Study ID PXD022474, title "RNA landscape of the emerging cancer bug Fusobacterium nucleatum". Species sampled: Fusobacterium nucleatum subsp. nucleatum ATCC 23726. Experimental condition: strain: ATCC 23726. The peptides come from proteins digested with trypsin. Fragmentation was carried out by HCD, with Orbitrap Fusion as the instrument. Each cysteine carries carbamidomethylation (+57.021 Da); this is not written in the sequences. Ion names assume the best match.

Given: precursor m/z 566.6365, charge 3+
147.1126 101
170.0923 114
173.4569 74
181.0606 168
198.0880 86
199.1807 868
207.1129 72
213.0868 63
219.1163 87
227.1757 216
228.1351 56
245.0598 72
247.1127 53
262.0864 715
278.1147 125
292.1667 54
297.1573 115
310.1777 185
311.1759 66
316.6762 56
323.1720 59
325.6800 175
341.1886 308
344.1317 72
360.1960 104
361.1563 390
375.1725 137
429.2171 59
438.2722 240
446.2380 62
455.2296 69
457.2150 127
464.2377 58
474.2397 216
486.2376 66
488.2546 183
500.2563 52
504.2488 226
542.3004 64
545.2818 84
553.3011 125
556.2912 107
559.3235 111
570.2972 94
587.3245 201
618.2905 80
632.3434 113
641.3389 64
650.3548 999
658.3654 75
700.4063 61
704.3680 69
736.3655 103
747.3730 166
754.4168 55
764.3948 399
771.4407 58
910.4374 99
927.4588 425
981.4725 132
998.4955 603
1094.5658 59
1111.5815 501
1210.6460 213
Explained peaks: 147.1126 -> y(1) | 310.1777 -> y(2) | 438.2722 -> y(3) | 553.3011 -> y(4) | 650.3548 -> y(5) | 325.6800 -> y(5)²⁺ | 764.3948 -> y(6) | 927.4588 -> y(7) | 464.2377 -> y(7)²⁺ | 998.4955 -> y(8) | 1111.5815 -> y(9) | 556.2912 -> y(9)²⁺ | 1210.6460 -> y(10) | 736.3655 -> y(12)²⁺ | 227.1757 -> b(2) | 488.2546 -> b(4) | 587.3245 -> b(5) | 700.4063 -> b(6) | 771.4407 -> b(7) | 292.1667 -> y(2)-H2O | 632.3434 -> y(5)-H2O | 316.6762 -> y(5)-H2O²⁺ | 747.3730 -> y(6)-NH3 | 910.4374 -> y(7)-NH3 | 455.2296 -> y(7)-H2O²⁺ | 981.4725 -> y(8)-NH3 | 1094.5658 -> y(9)-NH3 | 704.3680 -> y(12)-CH4SO²⁺ | 570.2972 -> b(5)-NH3 | 754.4168 -> b(7)-NH3 | 199.1807 -> a(2) | 213.0868 -> int PD | 219.1163 -> int M(+15.99)V-CO | 228.1351 -> int LN | 247.1127 -> int M(+15.99)V | 262.0864 -> int NM(+15.99) | 278.1147 -> int YN | 360.1960 -> int M(+15.99)VL | 361.1563 -> int NM(+15.99)V | 375.1725 -> int LNM(+15.99) | 474.2397 -> int LNM(+15.99)V | 504.2488 -> int PDKY
Match: LLNM(+15.99)VLAYNPDKYK, 0.99
Theoretical neutral mass: 1696.8858 Da
Intensity explained: 81%
Cleavages seen: 11 of 13
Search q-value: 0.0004
Precursor neutral mass: 1696.888 Da
Order taken from the database: N3-M4